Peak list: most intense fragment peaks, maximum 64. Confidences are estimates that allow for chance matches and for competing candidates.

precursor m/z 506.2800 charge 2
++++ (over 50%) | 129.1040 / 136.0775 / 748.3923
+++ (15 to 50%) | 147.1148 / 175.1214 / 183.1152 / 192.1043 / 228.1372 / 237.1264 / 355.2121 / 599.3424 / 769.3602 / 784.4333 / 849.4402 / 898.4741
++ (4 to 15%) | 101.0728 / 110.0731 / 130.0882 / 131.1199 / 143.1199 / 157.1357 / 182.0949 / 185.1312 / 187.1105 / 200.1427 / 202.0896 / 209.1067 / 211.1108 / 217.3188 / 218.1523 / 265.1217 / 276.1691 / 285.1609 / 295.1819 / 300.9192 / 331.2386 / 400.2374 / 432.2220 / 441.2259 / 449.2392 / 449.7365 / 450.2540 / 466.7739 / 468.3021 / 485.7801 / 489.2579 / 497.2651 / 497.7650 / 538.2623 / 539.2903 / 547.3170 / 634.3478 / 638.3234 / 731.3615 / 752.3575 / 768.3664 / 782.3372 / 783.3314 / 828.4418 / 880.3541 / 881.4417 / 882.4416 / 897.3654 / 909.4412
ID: LNGQMLHAK
P(correct): 99%
Competing matches: none
Molecular formula: C43H74N14O12S; Precursor error: +12.2 ppm; Share of listed intensity explained: 34%; Cleavages seen: 8 of 8; Protein match: Pseudouridine synthase (C122C_0330, A0A9Q3SXQ6); Neutral mass: 1010.545 Da
Marked peaks:
m/z 101.0728: imm(Q)
m/z 110.0731: imm(H)
m/z 129.1040: y1-H2O
m/z 130.0882: y1-NH3
m/z 147.1148: y1
m/z 200.1427: a2
m/z 211.1108: b2-NH3
m/z 218.1523: y2
m/z 228.1372: b2
m/z 285.1609: b3
m/z 355.2121: y3
m/z 441.2259: y8-NH3(2+)
m/z 449.7365: y8(2+)
m/z 468.3021: y4
m/z 497.2651: parent-H2O(2+)
m/z 497.7650: parent-NH3(2+)
m/z 599.3424: y5
m/z 784.4333: y7
m/z 881.4417: y8-NH3
m/z 898.4741: y8

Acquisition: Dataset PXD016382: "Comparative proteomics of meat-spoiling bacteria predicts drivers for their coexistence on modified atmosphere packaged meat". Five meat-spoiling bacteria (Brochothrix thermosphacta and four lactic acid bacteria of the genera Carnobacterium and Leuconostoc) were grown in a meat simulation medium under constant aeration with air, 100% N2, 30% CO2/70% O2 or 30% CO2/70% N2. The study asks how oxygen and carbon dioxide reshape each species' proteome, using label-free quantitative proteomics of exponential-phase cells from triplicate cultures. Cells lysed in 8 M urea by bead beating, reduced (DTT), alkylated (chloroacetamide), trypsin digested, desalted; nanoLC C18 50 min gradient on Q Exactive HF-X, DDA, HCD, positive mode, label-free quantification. Conditions of this sample: material: bacterial cells; medium: meat simulation medium; time: exponential growth phase. The digest was prepared with trypsin. How were the spectra acquired? On Q Exactive HF-X, using HCD.